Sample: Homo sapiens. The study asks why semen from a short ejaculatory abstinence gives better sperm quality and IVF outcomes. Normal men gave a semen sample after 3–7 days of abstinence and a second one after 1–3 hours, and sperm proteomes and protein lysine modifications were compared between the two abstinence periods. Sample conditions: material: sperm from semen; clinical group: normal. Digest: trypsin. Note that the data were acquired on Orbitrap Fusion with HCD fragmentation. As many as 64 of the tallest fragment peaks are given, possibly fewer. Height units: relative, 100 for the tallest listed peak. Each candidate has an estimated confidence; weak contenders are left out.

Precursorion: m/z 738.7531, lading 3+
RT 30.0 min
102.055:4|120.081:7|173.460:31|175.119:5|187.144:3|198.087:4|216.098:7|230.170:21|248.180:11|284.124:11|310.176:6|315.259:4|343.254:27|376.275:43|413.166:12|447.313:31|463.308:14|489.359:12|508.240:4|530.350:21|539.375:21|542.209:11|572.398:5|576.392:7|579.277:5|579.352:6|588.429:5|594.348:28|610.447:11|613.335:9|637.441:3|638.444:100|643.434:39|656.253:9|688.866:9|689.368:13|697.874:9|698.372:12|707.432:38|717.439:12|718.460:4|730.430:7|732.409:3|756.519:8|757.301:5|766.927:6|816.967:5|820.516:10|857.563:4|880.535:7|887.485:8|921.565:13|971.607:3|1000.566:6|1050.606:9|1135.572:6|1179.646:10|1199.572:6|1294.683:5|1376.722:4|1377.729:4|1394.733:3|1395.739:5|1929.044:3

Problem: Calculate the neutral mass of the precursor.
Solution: The neutral mass is 2213.237 Da, from (m/z − 1.00728) × 3.

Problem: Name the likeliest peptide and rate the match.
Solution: [+229.1629]-LPVVPGEEENTILM[+15.9949]AK[+229.1629] - confident, 99%

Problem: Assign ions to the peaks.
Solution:
y(1): 376.275
y(2): 447.313
y(3): 594.348
y(4): 707.432
y(5): 820.516
b(1): 343.254
b(3): 539.375
b(4): 638.444
b(7): 921.565
b(8): 1050.606
b(9): 1179.646
b(11): 1394.733
y(3)-CH4SO: 530.350
y(4)-CH4SO: 643.434
y(5)-CH4SO: 756.519
y(6)-CH4SO: 857.563
y(7)-CH4SO: 971.607
b(11)-H2O: 1376.722
a(1): 315.259
a(4): 610.447
NT-H2O internal: 198.087
NT internal: 216.098
PGE internal: 284.124
PGEE internal: 413.166
PGEEE internal: 542.209
PGEEEN internal: 656.253
immonium E: 102.055
intact tag: 230.170
b(11)-H2O+i: 1377.729
b(11)+i: 1395.739

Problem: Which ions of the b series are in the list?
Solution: b1, b3, b4, b7, b8, b9 and b11.

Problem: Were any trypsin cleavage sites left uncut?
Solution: Missed sites: 0.